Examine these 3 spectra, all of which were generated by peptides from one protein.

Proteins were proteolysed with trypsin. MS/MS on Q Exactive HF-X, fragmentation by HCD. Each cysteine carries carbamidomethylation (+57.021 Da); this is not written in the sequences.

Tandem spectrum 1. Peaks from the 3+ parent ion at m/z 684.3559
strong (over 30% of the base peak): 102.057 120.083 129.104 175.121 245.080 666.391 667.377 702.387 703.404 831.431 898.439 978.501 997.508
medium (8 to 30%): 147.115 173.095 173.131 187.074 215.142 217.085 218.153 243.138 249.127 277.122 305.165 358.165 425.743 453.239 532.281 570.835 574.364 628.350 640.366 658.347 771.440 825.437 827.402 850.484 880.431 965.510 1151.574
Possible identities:
#1 DELKTALEGEDFEDIKAK | high
Annotated peaks: 102.06 E immonium, 120.08 F immonium, 129.10 y1-H2O, 147.12 y1, 217.09 a2, 218.15 y2, 245.08 b2, 358.17 b3, 425.74 y7++, 574.36 y5, 658.35 b6, 703.40 y6, 771.44 b7, 850.48 y7, 965.51 y8, 1151.57 y10

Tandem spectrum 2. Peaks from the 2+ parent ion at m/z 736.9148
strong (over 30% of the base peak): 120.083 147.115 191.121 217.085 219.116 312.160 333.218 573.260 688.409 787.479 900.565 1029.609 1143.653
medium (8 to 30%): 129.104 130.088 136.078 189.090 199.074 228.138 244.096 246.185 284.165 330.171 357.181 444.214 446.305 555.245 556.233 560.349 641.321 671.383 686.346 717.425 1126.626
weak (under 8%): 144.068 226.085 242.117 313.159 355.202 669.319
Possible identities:
#1 DTLNEIVQNLSVK | high
Annotated peaks: 129.10 y1-H2O, 130.09 y1-NH3, 147.12 y1, 189.09 a2, 199.07 b2-H2O, 217.09 b2, 226.09 internal NE-H2O, 228.14 internal LN, 244.10 internal NE, 246.19 y2, 312.16 b3-H2O, 330.17 b3, 333.22 y3, 357.18 internal LNE, 444.21 b4, 446.31 y4, 555.25 b5-H2O, 556.23 b5-NH3, 560.35 y5, 573.26 b5, 669.32 b6-NH3, 671.38 y6-NH3, 686.35 b6, 688.41 y6, 787.48 y7, 900.57 y8, 1029.61 y9, 1126.63 y10-NH3, 1143.65 y10

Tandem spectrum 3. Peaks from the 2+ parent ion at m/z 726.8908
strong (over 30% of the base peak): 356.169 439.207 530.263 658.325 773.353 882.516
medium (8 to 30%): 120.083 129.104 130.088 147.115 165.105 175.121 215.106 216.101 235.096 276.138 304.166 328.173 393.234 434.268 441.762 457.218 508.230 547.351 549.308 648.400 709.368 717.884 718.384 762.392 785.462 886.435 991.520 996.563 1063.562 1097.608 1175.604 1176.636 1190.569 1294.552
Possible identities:
#1 (-17.03)-QMITNPHTISSIK | high
Annotated peaks: 129.10 y1-H2O, 130.09 y1-NH3, 147.12 y1, 216.10 internal TN, 328.17 a3, 356.17 b3, 393.23 y7++, 434.27 y4, 439.21 b4-H2O, 441.76 y8++, 457.22 b4, 547.35 y5, 549.31 y10++, 648.40 y6, 717.88 prec-H2O++, 785.46 y7, 882.52 y8, 996.56 y9, 1097.61 y10

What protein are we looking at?
Chaperone protein DnaK (dnaK, A0A1D2KP24, Brochothrix thermosphacta).

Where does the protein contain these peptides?
QMITNPHTISSIK (56-68), DELKTALEGEDFEDIKAK (540-557), DTLNEIVQNLSVK (559-571).

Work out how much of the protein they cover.
Coverage 7% (44/612 residues).